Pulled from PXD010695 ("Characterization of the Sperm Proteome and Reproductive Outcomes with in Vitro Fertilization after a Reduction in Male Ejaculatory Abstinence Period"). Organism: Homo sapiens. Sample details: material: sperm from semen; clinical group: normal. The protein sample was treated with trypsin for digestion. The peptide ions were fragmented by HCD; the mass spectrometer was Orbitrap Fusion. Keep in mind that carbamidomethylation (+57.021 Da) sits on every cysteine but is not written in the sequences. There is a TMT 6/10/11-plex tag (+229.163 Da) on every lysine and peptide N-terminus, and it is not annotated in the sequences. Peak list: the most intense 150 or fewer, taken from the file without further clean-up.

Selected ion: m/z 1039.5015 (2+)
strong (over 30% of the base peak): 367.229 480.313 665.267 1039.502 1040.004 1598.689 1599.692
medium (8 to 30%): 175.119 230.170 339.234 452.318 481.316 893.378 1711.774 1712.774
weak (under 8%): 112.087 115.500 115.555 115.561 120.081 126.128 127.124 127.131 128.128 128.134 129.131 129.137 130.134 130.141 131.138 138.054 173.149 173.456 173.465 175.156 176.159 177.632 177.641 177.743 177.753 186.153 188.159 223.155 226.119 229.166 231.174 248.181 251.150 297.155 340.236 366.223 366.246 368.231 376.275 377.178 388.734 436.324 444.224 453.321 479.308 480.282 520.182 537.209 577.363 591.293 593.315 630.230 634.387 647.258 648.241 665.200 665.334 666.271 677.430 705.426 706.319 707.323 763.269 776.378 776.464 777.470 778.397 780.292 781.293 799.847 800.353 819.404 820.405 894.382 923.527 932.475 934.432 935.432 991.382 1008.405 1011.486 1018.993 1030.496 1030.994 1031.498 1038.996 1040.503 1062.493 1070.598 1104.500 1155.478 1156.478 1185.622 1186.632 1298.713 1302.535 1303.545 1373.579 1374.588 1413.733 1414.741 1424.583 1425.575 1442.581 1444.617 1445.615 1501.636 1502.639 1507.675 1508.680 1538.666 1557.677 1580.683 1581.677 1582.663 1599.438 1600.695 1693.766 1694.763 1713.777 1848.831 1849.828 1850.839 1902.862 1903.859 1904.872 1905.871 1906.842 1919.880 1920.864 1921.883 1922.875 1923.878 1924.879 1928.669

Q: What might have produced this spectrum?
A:
1. HIPGAAFFDIDQCSDR	99%

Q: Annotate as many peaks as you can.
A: 112.087 imm. R-NH3, 120.081 imm. F, 126.128 reporter, 127.124 reporter, 127.131 reporter, 128.128 reporter, 128.134 reporter, 129.131 reporter, 129.137 reporter, 130.134 reporter, 130.141 reporter, 131.138 reporter, 175.119 y1+, 226.119 internal-PGA, 230.170 intact tag, 231.174 intact tag M+1, 297.155 internal-PGAA, 339.234 a1+, 340.236 a1+ M+1, 367.229 b1+, 368.231 b1+ M+1, 377.178 y3+, 444.224 internal-PGAAF, 452.318 a2+, 453.321 a2+ M+1, 480.313 b2+, 481.316 b2+ M+1, 520.182 y4-NH3+, 537.209 y4+, 577.363 b3+, 591.293 internal-PGAAFF, 593.315 b9++, 634.387 b4+, 647.258 y5-H2O+, 648.241 y5-NH3+, 665.267 y5+, 666.271 y5+ M+1, 677.430 a5+, 705.426 b5+, 763.269 y6-NH3+, 776.464 b6+, 777.470 b6+ M+1, 780.292 y6+, 781.293 y6+ M+1, 799.847 y14++, 800.353 y14++ M+1, 893.378 y7+, 894.382 y7+ M+1, 923.527 b7+, 991.382 y8-NH3+, 1008.405 y8+, 1030.496 prec-H2O++, 1030.994 prec-H2O++ M+1, 1031.498 prec-H2O++ M+2, 1039.502 prec++, 1040.004 prec++ M+1, 1040.503 prec++ M+2, 1070.598 b8+, 1155.478 y9+, 1156.478 y9+ M+1, 1185.622 b9+, 1186.632 b9+ M+1, 1298.713 b10+, 1302.535 y10+, 1303.545 y10+ M+1, 1373.579 y11+, 1374.588 y11+ M+1, 1413.733 b11+, 1414.741 b11+ M+1, 1444.617 y12+, 1445.615 y12+ M+1, 1501.636 y13+, 1502.639 y13+ M+1, 1580.683 y14-H2O+, 1581.677 y14-NH3+, 1598.689 y14+, 1599.692 y14+ M+1, 1600.695 y14+ M+2, 1693.766 y15-H2O+, 1694.763 y15-H2O+ M+1, 1711.774 y15+, 1712.774 y15+ M+1, 1713.777 y15+ M+2